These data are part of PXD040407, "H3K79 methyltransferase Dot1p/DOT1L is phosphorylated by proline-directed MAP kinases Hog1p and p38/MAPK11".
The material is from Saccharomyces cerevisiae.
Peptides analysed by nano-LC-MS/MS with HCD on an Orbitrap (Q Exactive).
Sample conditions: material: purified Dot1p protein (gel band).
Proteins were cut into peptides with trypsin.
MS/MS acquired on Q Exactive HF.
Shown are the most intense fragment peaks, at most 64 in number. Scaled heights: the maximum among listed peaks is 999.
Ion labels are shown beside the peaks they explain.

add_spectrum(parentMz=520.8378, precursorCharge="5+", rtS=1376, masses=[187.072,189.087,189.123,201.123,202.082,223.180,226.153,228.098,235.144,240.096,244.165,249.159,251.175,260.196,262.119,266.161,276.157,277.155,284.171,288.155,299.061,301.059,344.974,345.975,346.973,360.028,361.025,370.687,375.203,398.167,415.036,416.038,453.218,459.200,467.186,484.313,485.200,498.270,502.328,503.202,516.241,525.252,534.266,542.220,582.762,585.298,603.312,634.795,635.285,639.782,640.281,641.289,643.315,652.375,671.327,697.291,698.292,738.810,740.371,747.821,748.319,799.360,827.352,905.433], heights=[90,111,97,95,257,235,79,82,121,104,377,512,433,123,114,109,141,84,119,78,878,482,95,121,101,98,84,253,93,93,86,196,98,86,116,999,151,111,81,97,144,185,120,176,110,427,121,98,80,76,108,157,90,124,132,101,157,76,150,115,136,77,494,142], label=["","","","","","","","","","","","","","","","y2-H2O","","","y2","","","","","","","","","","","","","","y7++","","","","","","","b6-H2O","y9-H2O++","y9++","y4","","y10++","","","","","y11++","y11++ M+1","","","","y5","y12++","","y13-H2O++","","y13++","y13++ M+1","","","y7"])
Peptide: SSTSASISASNITDNN[+0.9840]GSPHHSYHK - 85%
Calculated monoisotopic mass: 2599.1535 Da
Precursor error: -0.3 ppm
Matched intensity: 17%
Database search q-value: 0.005
Species: Saccharomyces cerevisiae
Observed mass: 2599.153 Da
Order taken from the database: S1-I12, G17-S18, P19-H20, S22-Y23, H24-K25